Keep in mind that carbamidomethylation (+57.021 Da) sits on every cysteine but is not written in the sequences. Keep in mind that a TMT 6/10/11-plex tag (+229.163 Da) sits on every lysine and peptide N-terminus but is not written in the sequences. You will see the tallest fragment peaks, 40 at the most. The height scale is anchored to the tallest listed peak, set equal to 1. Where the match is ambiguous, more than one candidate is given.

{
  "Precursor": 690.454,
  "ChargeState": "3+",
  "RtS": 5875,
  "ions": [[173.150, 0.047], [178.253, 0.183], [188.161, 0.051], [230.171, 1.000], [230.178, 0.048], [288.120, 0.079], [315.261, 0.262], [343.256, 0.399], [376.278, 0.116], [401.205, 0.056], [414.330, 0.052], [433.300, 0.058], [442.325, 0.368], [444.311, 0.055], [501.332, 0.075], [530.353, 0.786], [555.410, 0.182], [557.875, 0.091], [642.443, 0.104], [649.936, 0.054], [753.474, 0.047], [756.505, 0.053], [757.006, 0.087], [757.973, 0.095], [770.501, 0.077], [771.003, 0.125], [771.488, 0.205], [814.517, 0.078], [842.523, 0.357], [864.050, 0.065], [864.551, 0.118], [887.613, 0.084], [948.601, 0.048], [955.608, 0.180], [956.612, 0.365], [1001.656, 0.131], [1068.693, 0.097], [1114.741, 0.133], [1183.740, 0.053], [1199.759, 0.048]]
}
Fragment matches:
mz,ion
230.171,whole tag
530.353,y3
343.256,b1
442.325,b2
842.523,b6
315.261,a1
771.488,b5
555.410,b3
955.608,b7
1114.741,y6
1001.656,y5
771.003,b10++ isotope
864.551,y12++ isotope
376.278,y1
642.443,b4
1068.693,b8
757.973,y10++
557.875,y6++
887.613,y4
288.120,int SEA
814.517,y11++
770.501,b10++
501.332,y5++
864.050,y12++
433.300,y2
401.205,int ISEA
444.311,y4++
649.936,y8++
414.330,a2
753.474,b5-H2O
Best hit: IVISEAILNKPGK
Certainty: 99%
PTMs: only the fixed ones
Theoretical neutral mass: 2068.3228 Da
Bonds covered: 12 of 12
Organism: Desulfitobacterium hafniense
Observed mass: 2068.340 Da
Order not fixed by the main ion series: none

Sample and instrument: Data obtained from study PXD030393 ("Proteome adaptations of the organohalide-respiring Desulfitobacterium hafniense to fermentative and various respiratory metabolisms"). The biological material was derived from Desulfitobacterium hafniense DCB-2. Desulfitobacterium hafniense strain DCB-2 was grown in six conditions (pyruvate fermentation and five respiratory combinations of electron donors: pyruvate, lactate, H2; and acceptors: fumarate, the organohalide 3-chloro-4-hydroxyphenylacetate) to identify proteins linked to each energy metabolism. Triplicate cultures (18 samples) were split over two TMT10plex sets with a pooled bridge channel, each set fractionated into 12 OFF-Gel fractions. Digestion of the proteins employed trypsin. Fragment spectra were generated by HCD and measured on Orbitrap Fusion Lumos.